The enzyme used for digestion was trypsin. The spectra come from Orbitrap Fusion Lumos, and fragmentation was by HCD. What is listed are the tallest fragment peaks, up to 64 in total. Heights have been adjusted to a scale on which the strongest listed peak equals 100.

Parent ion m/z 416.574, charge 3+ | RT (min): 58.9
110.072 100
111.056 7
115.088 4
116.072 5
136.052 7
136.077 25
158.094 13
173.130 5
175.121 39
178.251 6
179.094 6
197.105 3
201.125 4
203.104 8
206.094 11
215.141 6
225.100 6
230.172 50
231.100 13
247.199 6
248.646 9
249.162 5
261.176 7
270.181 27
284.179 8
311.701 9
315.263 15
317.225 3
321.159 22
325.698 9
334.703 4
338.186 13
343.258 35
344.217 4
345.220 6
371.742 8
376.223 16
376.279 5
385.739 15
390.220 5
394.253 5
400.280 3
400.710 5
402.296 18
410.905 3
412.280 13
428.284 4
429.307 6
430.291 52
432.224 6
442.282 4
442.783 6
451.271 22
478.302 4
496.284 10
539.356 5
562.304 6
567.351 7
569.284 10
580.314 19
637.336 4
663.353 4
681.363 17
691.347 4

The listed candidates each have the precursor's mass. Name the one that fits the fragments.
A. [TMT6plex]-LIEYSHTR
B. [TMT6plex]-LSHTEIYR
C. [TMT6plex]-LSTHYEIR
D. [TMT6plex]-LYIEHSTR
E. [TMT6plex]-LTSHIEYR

B
Ion types: b and y; matched: 2 for A, 10 for B, 5 for C, 2 for D and 5 for E.

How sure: 99%
Identified fragments: y1 at 175.121, y2 at 338.186, y3 at 451.271, y4 at 580.314, y5 at 681.363, b1 at 343.258, b2 at 430.291, b3 at 567.351, b3++ at 284.179, b4++ at 334.703, y1-NH3 at 158.094, y2-NH3 at 321.159, y4-H2O at 562.304, y5-H2O at 663.353, y6-H2O++ at 400.710, b2-H2O at 412.280, b4-H2O++ at 325.698, b5-H2O++ at 390.220, a1 at 315.263, a2 at 402.296, a3 at 539.356, int(SH-CO) at 197.105, int(TE-CO) at 203.104, int(SH) at 225.100, int(TE) at 231.100, imm. H at 110.072, imm. Y at 136.077, cleaved tag at 230.172